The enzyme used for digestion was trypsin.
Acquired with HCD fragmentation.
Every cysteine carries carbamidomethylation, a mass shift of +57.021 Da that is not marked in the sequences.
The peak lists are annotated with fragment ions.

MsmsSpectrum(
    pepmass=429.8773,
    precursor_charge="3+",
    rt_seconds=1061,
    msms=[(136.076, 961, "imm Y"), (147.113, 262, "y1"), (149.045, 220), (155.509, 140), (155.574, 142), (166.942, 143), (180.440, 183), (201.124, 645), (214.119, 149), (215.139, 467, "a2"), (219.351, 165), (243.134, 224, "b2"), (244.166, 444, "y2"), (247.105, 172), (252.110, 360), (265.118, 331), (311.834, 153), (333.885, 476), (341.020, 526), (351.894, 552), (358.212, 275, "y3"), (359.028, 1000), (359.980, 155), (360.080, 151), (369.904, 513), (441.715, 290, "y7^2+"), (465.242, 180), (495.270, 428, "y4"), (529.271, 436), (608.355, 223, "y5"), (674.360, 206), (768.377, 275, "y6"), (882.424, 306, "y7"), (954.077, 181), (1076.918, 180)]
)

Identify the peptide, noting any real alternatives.
LEYNCIHNPK
ID confidence: secure, 99%

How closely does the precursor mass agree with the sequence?
The calculated m/z is 429.8765, so the error is +1.8 ppm.

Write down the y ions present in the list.
y1, y2, y3, y4, y5, y6 and y7.

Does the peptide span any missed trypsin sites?
Missed cleavages: none.

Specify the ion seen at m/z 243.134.
The signal at m/z 243.134 corresponds to b2, namely the first 2 residues (LE), charge 1+.